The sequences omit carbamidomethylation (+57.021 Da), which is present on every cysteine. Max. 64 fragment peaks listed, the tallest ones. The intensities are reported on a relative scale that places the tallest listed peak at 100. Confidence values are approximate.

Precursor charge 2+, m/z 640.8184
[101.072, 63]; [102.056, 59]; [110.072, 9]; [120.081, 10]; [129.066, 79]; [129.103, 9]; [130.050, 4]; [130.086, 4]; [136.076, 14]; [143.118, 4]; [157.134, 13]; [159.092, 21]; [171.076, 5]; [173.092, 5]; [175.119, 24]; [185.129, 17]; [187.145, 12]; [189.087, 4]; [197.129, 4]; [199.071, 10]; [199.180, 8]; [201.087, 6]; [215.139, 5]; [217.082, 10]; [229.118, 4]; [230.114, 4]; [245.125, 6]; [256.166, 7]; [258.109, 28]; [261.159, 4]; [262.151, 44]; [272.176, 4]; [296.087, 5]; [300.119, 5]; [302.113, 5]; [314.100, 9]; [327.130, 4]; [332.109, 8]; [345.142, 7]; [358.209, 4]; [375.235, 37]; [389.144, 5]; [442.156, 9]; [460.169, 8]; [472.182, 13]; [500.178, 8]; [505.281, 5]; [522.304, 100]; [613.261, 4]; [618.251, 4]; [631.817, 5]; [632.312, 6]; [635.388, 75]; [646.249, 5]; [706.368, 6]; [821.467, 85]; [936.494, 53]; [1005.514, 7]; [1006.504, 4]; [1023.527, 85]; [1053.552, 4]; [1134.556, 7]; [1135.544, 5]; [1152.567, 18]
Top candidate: GAESDWLFLSR - 0.99
Molecular formula: C58H85N15O18
Precursor error: +2.0 ppm
Intensity explained: 85%
Bonds covered: 9 of 10
Organism: Photorhabdus laumondii
Precursor neutral mass: 1279.622 Da
Residues whose order the peaks leave open: G1-A2
Fragment annotation:
[101.072, 63] a2; [102.056, 59] Imm-E; [110.072, 9] unassigned; [120.081, 10] Imm-F; [129.066, 79] b2; [129.103, 9] unassigned; [130.050, 4] unassigned; [130.086, 4] unassigned; [136.076, 14] unassigned; [143.118, 4] unassigned; [157.134, 13] unassigned; [159.092, 21] Imm-W; [171.076, 5] unassigned; [173.092, 5] int AE-CO; [175.119, 24] y1; [185.129, 17] unassigned; [187.145, 12] unassigned; [189.087, 4] int ES-CO; [197.129, 4] unassigned; [199.071, 10] int ES-H2O; [199.180, 8] unassigned; [201.087, 6] int AE; [215.139, 5] unassigned; [217.082, 10] int ES; [229.118, 4] unassigned; [230.114, 4] a3; [245.125, 6] y2-NH3; [256.166, 7] unassigned; [258.109, 28] b3; [261.159, 4] int LF; [262.151, 44] y2; [272.176, 4] unassigned; [296.087, 5] unassigned; [300.119, 5] unassigned; [302.113, 5] int DW; [314.100, 9] int ESD-H2O; [327.130, 4] b4-H2O; [332.109, 8] int ESD; [345.142, 7] b4; [358.209, 4] y3-NH3; [375.235, 37] y3; [389.144, 5] int SDW; [442.156, 9] b5-H2O; [460.169, 8] b5; [472.182, 13] unassigned; [500.178, 8] unassigned; [505.281, 5] y4-NH3; [522.304, 100] y4; [613.261, 4] unassigned; [618.251, 4] a6; [631.817, 5] prec-H2O^2; [632.312, 6] prec-H2O^2 iso1; [635.388, 75] y5; [646.249, 5] b6; [706.368, 6] unassigned; [821.467, 85] y6; [936.494, 53] y7; [1005.514, 7] y8-H2O; [1006.504, 4] y8-NH3; [1023.527, 85] y8; [1053.552, 4] unassigned; [1134.556, 7] y9-H2O; [1135.544, 5] y9-NH3; [1152.567, 18] y9

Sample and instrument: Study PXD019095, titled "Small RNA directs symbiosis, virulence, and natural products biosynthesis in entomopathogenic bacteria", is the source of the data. The sample is from Photorhabdus laumondii. Proteins were subjected to digestion with trypsin. Mass spectrometer: Q Exactive.